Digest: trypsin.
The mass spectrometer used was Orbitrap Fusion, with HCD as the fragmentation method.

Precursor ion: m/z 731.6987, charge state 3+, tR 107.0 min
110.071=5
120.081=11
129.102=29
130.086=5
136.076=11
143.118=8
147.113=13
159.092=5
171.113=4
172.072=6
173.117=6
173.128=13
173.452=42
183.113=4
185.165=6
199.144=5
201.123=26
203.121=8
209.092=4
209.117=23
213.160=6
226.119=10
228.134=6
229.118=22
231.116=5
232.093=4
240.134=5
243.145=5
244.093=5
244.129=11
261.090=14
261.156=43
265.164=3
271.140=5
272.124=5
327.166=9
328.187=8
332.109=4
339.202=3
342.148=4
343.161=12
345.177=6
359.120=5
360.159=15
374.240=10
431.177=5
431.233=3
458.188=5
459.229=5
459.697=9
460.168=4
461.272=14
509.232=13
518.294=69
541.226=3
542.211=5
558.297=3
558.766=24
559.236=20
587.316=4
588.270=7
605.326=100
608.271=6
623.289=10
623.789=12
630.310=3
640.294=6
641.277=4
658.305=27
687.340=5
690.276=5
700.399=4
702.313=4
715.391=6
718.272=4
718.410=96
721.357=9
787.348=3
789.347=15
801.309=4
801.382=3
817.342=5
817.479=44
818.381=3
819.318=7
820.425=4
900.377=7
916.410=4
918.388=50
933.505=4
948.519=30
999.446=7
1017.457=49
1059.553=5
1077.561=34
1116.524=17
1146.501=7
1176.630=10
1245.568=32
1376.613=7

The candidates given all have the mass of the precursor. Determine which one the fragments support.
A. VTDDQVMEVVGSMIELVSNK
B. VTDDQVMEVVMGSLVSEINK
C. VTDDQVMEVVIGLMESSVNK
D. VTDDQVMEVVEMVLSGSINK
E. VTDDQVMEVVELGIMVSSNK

D fits best.

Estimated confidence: 0.99
Matched peaks:
y1-H2O	129.102
y1-NH3	130.086
y1	147.113
a2	173.128
b2-H2O	183.113
internal VL-CO	185.165
internal VV	199.144
b2	201.123
internal VM-CO	203.121
internal VL	213.160
internal QV	228.134
internal EV	229.118
internal VM	231.116
internal SGS	232.093
y2-H2O	243.145
internal DQ	244.093
y2-NH3	244.129
internal ME	261.090
y2	261.156
internal EVV	328.187
internal TDD	332.109
internal VME-H2O	342.148
internal DQV	343.161
internal LSGS	345.177
internal DDQ	359.120
internal VME	360.159
y3	374.240
b4	431.177
internal MVLS	431.233
internal DDQV	458.188
internal VMEV	459.229
internal TDDQ	460.168
y4	461.272
y5	518.294
b5-H2O	541.226
b5-NH3	542.211
b5	559.236
y6-H2O	587.316
y6	605.326
a6	630.310
b6-H2O	640.294
b6-NH3	641.277
b6	658.305
y7-H2O	700.399
y7	718.410
b7	789.347
y8	817.479
b8-H2O	900.377
b8	918.388
y9	948.519
b9-H2O	999.446
b9	1017.457
y10-H2O	1059.553
y10	1077.561
b10	1116.524
y11	1176.630
b11	1245.568
b12	1376.613